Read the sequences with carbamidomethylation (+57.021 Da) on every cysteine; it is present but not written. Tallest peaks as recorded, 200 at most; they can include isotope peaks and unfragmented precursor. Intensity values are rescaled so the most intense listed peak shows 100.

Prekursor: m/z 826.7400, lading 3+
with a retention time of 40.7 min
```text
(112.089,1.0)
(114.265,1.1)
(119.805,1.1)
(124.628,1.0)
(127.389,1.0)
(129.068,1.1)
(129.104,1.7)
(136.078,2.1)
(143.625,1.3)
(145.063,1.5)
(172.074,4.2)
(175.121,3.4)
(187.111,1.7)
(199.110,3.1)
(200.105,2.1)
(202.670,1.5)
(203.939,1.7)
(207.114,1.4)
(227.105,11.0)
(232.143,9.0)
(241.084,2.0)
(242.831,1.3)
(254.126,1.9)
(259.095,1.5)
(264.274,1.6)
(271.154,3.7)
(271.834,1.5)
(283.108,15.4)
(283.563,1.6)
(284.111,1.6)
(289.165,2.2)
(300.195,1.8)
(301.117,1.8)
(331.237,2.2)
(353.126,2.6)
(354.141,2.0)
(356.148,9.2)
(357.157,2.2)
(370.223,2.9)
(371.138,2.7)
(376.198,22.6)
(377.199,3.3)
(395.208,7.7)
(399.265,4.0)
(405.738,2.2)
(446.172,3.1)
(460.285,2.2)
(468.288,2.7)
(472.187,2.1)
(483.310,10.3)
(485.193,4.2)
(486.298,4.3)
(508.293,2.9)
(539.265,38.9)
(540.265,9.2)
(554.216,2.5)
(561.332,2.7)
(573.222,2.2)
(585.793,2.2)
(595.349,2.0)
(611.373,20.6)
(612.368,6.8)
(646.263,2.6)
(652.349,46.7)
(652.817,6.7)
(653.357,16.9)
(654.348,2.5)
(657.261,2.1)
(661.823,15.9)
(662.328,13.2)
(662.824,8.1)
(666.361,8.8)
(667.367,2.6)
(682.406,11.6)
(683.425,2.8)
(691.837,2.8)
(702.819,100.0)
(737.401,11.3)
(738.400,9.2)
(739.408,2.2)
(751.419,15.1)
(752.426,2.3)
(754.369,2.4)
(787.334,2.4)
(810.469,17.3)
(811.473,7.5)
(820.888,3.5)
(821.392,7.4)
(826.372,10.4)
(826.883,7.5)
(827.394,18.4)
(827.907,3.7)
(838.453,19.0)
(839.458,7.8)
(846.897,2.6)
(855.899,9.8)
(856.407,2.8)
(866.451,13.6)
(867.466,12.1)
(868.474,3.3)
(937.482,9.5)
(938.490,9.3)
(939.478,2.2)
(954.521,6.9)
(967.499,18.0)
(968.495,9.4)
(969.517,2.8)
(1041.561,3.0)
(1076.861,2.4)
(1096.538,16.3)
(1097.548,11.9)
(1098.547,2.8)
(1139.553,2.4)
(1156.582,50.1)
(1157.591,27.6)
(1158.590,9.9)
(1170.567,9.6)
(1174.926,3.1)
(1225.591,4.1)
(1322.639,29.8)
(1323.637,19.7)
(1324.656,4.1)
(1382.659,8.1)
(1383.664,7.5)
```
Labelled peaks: immonium R-NH3 at 112.089, immonium Y at 136.078, int. GS at 145.063, y1 at 175.121, int. SV at 187.111, int. PE-CO at 199.110, int. QA at 200.105, int. PE at 227.105, int. EE-H2O at 241.084, int. EE at 259.095, y2-H2O at 271.154, y2 at 289.165, int. SVL at 300.195, int. PEE at 356.148, y3 at 376.198, y3 isotope at 377.199, int. PEEE at 485.193, y4 at 539.265, y4 isotope at 540.265, y5 at 652.349, y11-H2O²⁺ at 652.817, y5 isotope at 653.357, y11²⁺ at 661.823, y11²⁺ isotope at 662.328, y11²⁺ 2nd isotope at 662.824, y6 at 751.419, y6 isotope at 752.426, y7 at 838.453, y7 isotope at 839.458, b16-NH3²⁺ at 855.899, b16-NH3²⁺ isotope at 856.407, y8 at 967.499, y8 isotope at 968.495, y9 at 1096.538, y9 isotope at 1097.548, y9 2nd isotope at 1098.547, y10 at 1225.591, y11 at 1322.639, y11 isotope at 1323.637
Peptide: LRVLQAQ[Deamidated]GSSDPEEESVLYSNR
Match probability: 0.40
Runners-up: LRVLQ[Deamidated]AQGSSDPEEESVLYSNR - 0.30; LRVLQAQGSSDPEEESVLYSNR as its M+1 isotope - 0.15
Protein match: Mitochondrial import receptor subunit TOM34 (TOMM34, Q15785)
Protein's organism: Homo sapiens
Observed mass: 2477.198 Da

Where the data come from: This sample is of Homo sapiens origin. Fragmentation | HCD.